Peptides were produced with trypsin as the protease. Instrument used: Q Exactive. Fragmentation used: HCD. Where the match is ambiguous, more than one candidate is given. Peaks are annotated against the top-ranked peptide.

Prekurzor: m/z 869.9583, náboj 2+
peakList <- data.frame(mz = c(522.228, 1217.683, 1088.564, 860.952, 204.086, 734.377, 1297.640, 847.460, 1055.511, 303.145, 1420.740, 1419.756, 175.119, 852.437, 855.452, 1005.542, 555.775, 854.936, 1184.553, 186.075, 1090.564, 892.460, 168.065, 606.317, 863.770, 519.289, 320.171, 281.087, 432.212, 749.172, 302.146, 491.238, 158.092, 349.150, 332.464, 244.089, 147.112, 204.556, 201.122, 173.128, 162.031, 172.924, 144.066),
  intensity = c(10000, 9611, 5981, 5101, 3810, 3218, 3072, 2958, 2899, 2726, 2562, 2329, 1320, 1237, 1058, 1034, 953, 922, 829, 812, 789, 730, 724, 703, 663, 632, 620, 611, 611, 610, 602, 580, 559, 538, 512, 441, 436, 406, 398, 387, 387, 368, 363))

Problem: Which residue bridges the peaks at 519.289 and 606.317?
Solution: The gap is 87.028, which matches serine (S), residue mass 87.032.

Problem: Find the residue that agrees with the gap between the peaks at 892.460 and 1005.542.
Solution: The interval measures 113.082 and matches leucine or isoleucine (L/I), residue mass 113.084.

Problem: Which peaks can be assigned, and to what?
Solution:
- 522.228: b4
- 1217.683: y13
- 860.952: precursor-H2O²⁺
- 734.377: y8
- 847.460: y9
- 303.145: b2-NH3
- 1420.740: b14
- 1419.756: y15
- 175.119: y1
- 1005.542: b9
- 892.460: b8
- 606.317: y6
- 519.289: y5
- 320.171: b2
- 302.146: y3-NH3
- 158.092: y1-NH3
- 201.122: internal SL
- 173.128: internal SL-CO

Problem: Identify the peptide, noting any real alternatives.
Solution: {"YRSDGSLLLGASSLSGR": 0.99}

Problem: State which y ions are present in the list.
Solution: y1, y5, y6, y8, y9, y13 and y15.

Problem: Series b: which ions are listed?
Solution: b2, b4, b8, b9 and b14.